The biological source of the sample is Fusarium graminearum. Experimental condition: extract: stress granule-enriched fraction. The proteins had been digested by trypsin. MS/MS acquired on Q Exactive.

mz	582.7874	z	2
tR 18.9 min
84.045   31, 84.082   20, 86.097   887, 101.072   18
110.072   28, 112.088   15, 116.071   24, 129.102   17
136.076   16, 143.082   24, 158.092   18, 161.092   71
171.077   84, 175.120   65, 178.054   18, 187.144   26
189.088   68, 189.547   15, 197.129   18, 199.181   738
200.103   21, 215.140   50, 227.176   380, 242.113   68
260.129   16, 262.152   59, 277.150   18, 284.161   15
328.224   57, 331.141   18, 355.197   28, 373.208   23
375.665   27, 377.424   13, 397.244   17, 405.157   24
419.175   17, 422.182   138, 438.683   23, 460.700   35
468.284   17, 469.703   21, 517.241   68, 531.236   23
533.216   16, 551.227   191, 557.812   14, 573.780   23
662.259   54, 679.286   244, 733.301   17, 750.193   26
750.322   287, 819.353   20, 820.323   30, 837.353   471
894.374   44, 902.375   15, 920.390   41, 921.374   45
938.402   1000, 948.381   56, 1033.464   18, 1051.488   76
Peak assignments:
* 175.120 = y1 +R
* 262.152 = y2 +S
* 422.182 = y3 +C[Carbamidomethyl]
* 551.227 = y4 +E
* 679.286 = y5 +Q
* 750.322 = y6 +A
* 375.665 = y6²⁺
* 837.353 = y7 +S
* 938.402 = y8 +T
* 469.703 = y8²⁺
* 1051.488 = y9 +L
* 227.176 = b2 +LL
* 328.224 = b3 +T
* 158.092 = y1-NH3
* 405.157 = y3-NH3
* 533.216 = y4-H2O
* 662.259 = y5-NH3
* 331.141 = y5-H2O²⁺
* 733.301 = y6-NH3
* 820.323 = y7-NH3
* 920.390 = y8-H2O
* 921.374 = y8-NH3
* 460.700 = y8-H2O²⁺
* 517.241 = y9-H2O²⁺
* 397.244 = b4-H2O
* 468.284 = b5-H2O
* 199.181 = a2
* 573.780 = parent-H2O²⁺
* 161.092 = internal TS-CO
* 171.077 = internal TS-H2O
* 187.144 = internal LT-CO
* 189.088 = internal TS
* 197.129 = internal LT-H2O
* 200.103 = internal AQ
* 215.140 = internal LT
* 373.208 = internal LTSA
* 84.045 = immonium E-H2O
* 86.097 = immonium L/I
* 101.072 = immonium Q
* 112.088 = immonium R-NH3
First choice: LLTSAQEC[Carbamidomethyl]SR (99%)
Chemical formula: C46H81N15O18S
Monoisotopic mass: 1163.5605 Da
Taxon: Gibberella zeae
Order taken from the database: none